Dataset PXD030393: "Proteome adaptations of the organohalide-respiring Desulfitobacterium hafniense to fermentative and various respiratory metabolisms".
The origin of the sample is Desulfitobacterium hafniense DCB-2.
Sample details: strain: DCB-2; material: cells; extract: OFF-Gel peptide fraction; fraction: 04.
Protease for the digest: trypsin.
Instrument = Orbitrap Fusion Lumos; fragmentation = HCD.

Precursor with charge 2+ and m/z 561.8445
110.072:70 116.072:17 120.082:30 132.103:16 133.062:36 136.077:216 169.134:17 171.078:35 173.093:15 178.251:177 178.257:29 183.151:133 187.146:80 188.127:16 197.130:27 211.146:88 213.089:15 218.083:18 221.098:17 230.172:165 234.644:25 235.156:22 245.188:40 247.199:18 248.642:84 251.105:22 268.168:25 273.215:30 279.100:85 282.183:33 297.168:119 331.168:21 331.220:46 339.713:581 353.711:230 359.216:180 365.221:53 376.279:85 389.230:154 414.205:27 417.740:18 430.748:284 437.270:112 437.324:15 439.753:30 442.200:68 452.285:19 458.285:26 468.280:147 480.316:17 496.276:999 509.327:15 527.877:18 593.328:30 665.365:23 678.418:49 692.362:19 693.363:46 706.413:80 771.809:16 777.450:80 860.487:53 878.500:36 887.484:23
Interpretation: [TMT6plex]-EHPLATLL, confident, 99%
PTMs: a TMT 6/10/11-plex tag on the N-terminus
Explained intensity: 56%
Bond coverage: 7 of 7
Source protein: Uncharacterized protein (Dhaf_1039, B8FZM5)
Precursor neutral mass: 1121.674 Da
Stretches of unproven order: none
Fragment ions: y1+ at 132.10; y2+ at 245.19; b1+ at 359.22; b2+ at 496.28; b3+ at 593.33; b4+ at 706.41; b4++ at 353.71; b5+ at 777.45; b5++ at 389.23; b6+ at 878.50; b6++ at 439.75; b6-H2O+ at 860.49; b6-H2O++ at 430.75; a1+ at 331.22; a2+ at 468.28; a4+ at 678.42; AT internal at 173.09; PL-CO internal at 183.15; PL internal at 211.15; PLA internal at 282.18; imm(H) at 110.07; cleaved tag at 230.17